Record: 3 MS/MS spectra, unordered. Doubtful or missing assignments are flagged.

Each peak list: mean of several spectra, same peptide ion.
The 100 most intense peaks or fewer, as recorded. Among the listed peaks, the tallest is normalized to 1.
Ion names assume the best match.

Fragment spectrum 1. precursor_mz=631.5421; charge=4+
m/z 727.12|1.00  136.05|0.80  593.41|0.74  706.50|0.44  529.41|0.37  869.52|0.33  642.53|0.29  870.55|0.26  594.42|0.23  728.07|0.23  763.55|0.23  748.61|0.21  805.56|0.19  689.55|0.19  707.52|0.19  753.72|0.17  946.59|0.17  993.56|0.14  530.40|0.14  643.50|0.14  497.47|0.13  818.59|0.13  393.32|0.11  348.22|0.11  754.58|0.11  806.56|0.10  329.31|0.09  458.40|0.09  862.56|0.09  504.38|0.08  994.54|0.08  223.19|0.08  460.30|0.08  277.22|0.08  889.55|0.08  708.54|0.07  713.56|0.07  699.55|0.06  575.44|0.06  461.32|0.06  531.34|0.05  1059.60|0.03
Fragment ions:
m/z 393.32: y3 +M[+15.9949]VK
m/z 593.41: y5 +AE
m/z 706.50: y6 +I
m/z 869.52: y7 +Y
m/z 748.61: b6
m/z 862.56: b7 +N
m/z 993.56: b8 +M
m/z 727.12: b13^2
m/z 504.38: y4-18
m/z 575.44: y5-18
m/z 497.47: b4 or b8^2
m/z 689.55: b12-18^2 or y6-17
m/z 136.05: Imm-Y
m/z 594.42: y5 isotope
m/z 707.52: y6 isotope
m/z 994.54: b8 isotope
Best match: VLHFHNNMTGDEGAMYIAEM[+15.9949]VK
Match probability: 0.90
Modifications: oxidation on M20

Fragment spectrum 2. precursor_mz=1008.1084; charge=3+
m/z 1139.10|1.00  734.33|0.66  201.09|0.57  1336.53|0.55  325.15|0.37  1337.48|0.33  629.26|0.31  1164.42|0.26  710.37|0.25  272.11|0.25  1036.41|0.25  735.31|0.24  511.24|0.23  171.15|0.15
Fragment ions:
m/z 734.33: y8
m/z 1164.42: y12
m/z 1336.53: y14 +GD
m/z 1139.10: y23^2
m/z 272.11: y3-17
m/z 511.24: b5-17
m/z 201.09: a2
m/z 735.31: y8 isotope
m/z 1337.48: y14 isotope
Best match: VEVTVSMPNLEGGPEFGDEDGEGDGESAAK
Match probability: 0.60

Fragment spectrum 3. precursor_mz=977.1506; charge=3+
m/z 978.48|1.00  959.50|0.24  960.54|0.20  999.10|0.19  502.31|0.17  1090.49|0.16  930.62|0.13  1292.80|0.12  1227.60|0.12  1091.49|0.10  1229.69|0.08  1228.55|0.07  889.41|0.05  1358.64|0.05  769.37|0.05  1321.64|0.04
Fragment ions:
m/z 502.31: y4
m/z 959.50: y9
m/z 1090.49: y10 +M
m/z 1227.60: y11 +H
m/z 930.62: y18^2
m/z 999.10: y19^2 +H
m/z 1091.49: y10 isotope
m/z 1228.55: y11 isotope
Best match: SQIQTFLDHHGGPGVQHMALASDDVLR
Match probability: 0.90
Modifications: none

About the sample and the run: The sample was prepared from Zea mays. Fragmentation used: HCD. MS2 resolution: low (0.5 m/z tolerance).